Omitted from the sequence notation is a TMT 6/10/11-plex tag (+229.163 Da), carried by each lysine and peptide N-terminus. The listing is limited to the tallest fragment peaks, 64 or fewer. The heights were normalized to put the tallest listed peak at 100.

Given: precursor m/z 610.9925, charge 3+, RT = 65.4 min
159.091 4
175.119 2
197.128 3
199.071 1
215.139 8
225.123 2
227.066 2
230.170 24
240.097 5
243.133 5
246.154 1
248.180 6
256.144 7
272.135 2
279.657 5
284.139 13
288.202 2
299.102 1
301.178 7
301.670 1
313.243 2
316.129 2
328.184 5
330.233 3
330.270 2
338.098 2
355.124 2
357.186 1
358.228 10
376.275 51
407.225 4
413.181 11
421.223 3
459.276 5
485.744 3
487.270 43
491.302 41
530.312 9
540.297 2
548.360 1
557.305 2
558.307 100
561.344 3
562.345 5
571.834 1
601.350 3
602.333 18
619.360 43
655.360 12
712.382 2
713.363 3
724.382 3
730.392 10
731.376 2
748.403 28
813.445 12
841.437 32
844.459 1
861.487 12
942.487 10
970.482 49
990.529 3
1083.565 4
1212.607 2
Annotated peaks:
558.307: b(3)
376.275: y(1)
970.482: b(6)
619.360: y(3)
487.270: b(2)
491.302: y(2)
841.437: b(5)
748.403: y(4)
230.170: tag ion
602.333: y(3)-NH3
284.139: internal-PW
813.445: a(5)
861.487: y(5)
655.360: b(4)
413.181: internal-PWE
358.228: b(1)
942.487: a(6)
730.392: y(4)-H2O
530.312: a(3)
215.139: internal-EL-CO
301.178: y(3)-H2O^2+
256.144: internal-PW-CO
243.133: internal-EL
459.276: a(2)
159.091: imm(W)
1083.565: b(7)
601.350: y(3)-H2O
990.529: y(6)
330.233: a(1)
540.297: b(3)-H2O
731.376: y(4)-NH3
316.129: internal-WE
225.123: internal-EL-H2O
1212.607: b(8)
844.459: y(5)-NH3
301.670: y(3)-NH3^2+
246.154: y(2)^2+
Interpretation: QEAPWELEQDK
How sure: 0.99
Theoretical neutral mass: 1829.9565 Da | Precursor error: -0.5 ppm | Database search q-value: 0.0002 | Protein match: ABC-type glutathione-S-conjugate transporter (MRP, Q7KTC0) | Location: 1288-1298 | Order not shown by the fragments: none

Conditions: Species of origin: Drosophila melanogaster. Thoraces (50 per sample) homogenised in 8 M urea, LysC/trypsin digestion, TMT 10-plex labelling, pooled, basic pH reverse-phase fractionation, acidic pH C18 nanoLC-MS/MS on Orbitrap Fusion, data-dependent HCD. Sample conditions: run type: fraction series; strain: w1118; material: thorax (skeletal muscle), male; mixed conditions: age 1 week and 8 weeks; fraction: 2. The proteins were cleaved with trypsin. MS/MS on Orbitrap Fusion, fragmentation by HCD.